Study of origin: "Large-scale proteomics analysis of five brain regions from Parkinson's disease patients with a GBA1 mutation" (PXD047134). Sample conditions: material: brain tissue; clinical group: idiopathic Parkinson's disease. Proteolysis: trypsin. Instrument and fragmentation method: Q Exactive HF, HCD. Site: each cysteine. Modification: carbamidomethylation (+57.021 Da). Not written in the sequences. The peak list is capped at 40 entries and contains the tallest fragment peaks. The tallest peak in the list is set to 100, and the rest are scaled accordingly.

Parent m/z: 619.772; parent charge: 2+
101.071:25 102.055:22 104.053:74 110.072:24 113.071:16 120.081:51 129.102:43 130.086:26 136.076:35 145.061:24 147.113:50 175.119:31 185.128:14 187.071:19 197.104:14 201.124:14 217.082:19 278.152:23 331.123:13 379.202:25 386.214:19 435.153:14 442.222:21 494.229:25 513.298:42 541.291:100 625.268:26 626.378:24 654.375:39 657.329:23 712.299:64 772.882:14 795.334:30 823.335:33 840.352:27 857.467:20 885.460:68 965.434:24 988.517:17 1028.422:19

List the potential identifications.
1. SGEGISEMWDK [99%]

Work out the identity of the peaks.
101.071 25 none
102.055 22 immonium E
104.053 74 immonium M
110.072 24 none
113.071 16 none
120.081 51 none
129.102 43 y1-18
130.086 26 y1-17
136.076 35 none
145.061 24 b2
147.113 50 y1
175.119 31 none
185.128 14 none
187.071 19 none
197.104 14 none
201.124 14 none
217.082 19 none
278.152 23 none
331.123 13 b4
379.202 25 none
386.214 19 none
435.153 14 none
442.222 21 none
494.229 25 none
513.298 42 none
541.291 100 none
625.268 26 none
626.378 24 none
654.375 39 none
657.329 23 none
712.299 64 none
772.882 14 none
795.334 30 y6
823.335 33 none
840.352 27 none
857.467 20 none
885.460 68 none
965.434 24 y8
988.517 17 none
1028.422 19 none
Apparently also in the isolation window: GRPMVISSGMQSMDTMK, 3+, precursor 619.29. Ions: y2 278.152, y3 379.202, b4 442.222, y4 494.229, b5 541.291, y5 625.268, b6 654.375, y6 712.299, y7 840.352, b9 885.460, y9 1028.422